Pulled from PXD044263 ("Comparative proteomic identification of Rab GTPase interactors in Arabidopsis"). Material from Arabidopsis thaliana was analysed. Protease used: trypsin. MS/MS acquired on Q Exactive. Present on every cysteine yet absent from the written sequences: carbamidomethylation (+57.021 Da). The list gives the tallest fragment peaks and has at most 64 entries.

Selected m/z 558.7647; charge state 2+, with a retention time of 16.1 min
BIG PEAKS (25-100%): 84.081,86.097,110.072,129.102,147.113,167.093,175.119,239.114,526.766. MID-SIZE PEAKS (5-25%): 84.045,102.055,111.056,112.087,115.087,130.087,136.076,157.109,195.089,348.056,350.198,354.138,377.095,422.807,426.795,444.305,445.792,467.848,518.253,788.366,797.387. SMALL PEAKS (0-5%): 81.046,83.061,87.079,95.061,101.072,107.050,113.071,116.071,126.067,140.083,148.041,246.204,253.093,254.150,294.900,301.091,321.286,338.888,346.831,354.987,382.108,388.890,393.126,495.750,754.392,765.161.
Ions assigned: 175.119 (y1), 526.766 (parent-CH4SO^2), 110.072 (H immonium), 239.114 (b2), 86.097 (L/I immonium), 112.087 (R-NH3 immonium), 157.109 (y1-H2O), 354.138 (b3), 444.305 (y3)
Match: THDGM[+15.9949]DLRR
Est. probability: 85%
Molecular formula: C43H73N17O16S; Error: +0.6 ppm; Explained intensity: 44%; Cleavages seen: 4 of 8; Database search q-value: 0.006; Observed mass: 1115.515 Da; Stretches of unproven order: T1-H2, G4-D6, L7-R8